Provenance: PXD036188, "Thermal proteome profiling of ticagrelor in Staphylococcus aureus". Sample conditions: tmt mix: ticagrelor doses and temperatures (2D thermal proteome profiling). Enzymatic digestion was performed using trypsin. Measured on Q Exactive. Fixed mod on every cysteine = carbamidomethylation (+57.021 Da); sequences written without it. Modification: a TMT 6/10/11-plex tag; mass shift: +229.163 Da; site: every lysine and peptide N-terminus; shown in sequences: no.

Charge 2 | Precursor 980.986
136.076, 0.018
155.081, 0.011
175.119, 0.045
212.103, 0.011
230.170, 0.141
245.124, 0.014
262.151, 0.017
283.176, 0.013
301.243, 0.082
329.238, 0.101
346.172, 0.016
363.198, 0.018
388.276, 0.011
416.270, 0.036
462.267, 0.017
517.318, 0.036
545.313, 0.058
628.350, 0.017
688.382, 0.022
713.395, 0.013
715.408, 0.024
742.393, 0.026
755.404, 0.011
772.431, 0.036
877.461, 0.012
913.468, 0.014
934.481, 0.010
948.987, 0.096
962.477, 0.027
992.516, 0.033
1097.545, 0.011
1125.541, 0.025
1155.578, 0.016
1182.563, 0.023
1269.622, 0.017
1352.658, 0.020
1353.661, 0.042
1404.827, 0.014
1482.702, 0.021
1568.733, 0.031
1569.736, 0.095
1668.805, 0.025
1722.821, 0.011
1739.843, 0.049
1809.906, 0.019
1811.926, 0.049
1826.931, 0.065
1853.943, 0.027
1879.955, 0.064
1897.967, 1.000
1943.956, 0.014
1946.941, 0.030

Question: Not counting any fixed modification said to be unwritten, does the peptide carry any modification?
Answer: Yes, the peptide bears oxidation on M4.

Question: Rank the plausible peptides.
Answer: VSEM[+15.9949]NYGYGPGVVTSR
ID confidence: 99%

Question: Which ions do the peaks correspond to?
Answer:
175.12,y1
262.15,y2
363.20,y3
462.27,y4
715.41,y7
772.43,y8
992.52,y10
1155.58,y11
1269.62,y12
329.24,b1
416.27,b2
545.31,b3
245.12,y2-NH3
346.17,y3-NH3
755.40,y8-NH3
1352.66,y13-CH4SO
1568.73,y15-CH4SO
628.35,b4-CH4SO
742.39,b5-CH4SO
962.48,b7-CH4SO
1125.54,b8-CH4SO
1182.56,b9-CH4SO
301.24,a1
388.28,a2
517.32,a3
948.99,precursor-CH4SO²⁺
212.10,int GPG
136.08,immonium Y
230.17,intact tag

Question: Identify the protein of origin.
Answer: Staphylococcal secretory antigen ssaA2 (ssaA2, Q99RX4), residues 238 to 253.